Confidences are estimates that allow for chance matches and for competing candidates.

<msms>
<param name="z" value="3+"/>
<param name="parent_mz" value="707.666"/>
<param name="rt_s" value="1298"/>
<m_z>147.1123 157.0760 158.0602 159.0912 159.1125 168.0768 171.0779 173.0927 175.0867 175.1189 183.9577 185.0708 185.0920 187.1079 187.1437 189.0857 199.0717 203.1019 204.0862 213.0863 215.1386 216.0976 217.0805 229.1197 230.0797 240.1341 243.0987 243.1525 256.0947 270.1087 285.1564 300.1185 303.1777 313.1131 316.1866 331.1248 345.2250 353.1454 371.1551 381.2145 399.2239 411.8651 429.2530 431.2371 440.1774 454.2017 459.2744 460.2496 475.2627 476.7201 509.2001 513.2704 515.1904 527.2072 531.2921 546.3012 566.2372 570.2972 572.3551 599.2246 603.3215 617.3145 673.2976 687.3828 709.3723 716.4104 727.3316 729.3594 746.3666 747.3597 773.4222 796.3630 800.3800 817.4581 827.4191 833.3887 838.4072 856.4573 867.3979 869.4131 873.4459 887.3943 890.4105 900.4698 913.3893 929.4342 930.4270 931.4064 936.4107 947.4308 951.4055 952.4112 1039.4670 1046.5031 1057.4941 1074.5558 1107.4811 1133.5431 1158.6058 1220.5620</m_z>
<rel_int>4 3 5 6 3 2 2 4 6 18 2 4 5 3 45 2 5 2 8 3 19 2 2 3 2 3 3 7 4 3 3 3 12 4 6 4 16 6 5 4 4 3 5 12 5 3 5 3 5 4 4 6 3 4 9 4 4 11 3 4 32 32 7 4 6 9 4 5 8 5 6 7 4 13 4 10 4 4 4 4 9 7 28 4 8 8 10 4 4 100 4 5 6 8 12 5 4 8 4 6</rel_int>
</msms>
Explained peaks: 159.0912 = W immonium, 159.1125 = SV-CO internal, 171.0779 = TS-H2O internal, 175.1189 = y1, 185.0920 = PD-CO internal, 187.1079 = SV internal, 187.1437 = a2, 189.0857 = TS internal, 199.0717 = SE-H2O internal, 203.1019 = TT internal, 213.0863 = PD internal, 215.1386 = b2, 216.0976 = TN internal, 217.0805 = SE internal, 270.1087 = PDG internal, 303.1777 = y2, 316.1866 = b3, 331.1248 = GGSE internal, 371.1551 = PDGT internal, 399.2239 = b4-H2O, 431.2371 = y3, 513.2704 = b5-H2O, 617.3145 = y4, 746.3666 = y5, 800.3800 = b8, 833.3887 = y6, 890.4105 = y7, 947.4308 = y8, 1046.5031 = y9, 1133.5431 = y10, 1220.5620 = y11
Ranking: {"TITTNPDGTSSVGGSEWQQR": 0.99}
Formula: C87H137N27O35; Intensity explained: 49%; Backbone bonds with an ion: 14 of 19; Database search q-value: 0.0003; From protein: Tiggrin (Tig, Q9VMD9); Position in protein: 282-301; Protein's organism: Drosophila melanogaster

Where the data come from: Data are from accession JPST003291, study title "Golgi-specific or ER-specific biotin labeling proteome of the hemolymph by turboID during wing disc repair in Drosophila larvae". The biological material was derived from Drosophila melanogaster. Recorded for this sample: material: larval hemolymph; genotype: fat body Mgat2-V5-TurboID (Golgi-targeted); treatment: wing disc ablation. Digested with trypsin. Mass spectrometer Q Exactive, fragmentation HCD.